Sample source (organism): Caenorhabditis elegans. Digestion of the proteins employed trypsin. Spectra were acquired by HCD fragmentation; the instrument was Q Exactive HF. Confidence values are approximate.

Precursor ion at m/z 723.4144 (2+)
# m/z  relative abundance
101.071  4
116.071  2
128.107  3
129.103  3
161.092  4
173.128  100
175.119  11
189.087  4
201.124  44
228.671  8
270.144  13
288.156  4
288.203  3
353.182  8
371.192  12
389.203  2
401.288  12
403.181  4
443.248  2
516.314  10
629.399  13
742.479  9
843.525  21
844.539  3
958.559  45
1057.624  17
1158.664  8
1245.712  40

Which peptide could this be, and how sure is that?
TVSTVDTLLDLLR
Confidence: very strong

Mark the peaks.
175.119 (y(1)), 288.203 (y(2)), 401.288 (y(3)), 516.314 (y(4)), 629.399 (y(5)), 742.479 (y(6)), 843.525 (y(7)), 958.559 (y(8)), 1057.624 (y(9)), 1158.664 (y(10)), 1245.712 (y(11)), 201.124 (b(2)), 288.156 (b(3)), 389.203 (b(4)), 270.144 (b(3)-H2O), 371.192 (b(4)-H2O), 173.128 (a(2)), 161.092 (internal ST-CO), 189.087 (internal ST), 403.181 (internal STVD), 443.248 (internal DTLL)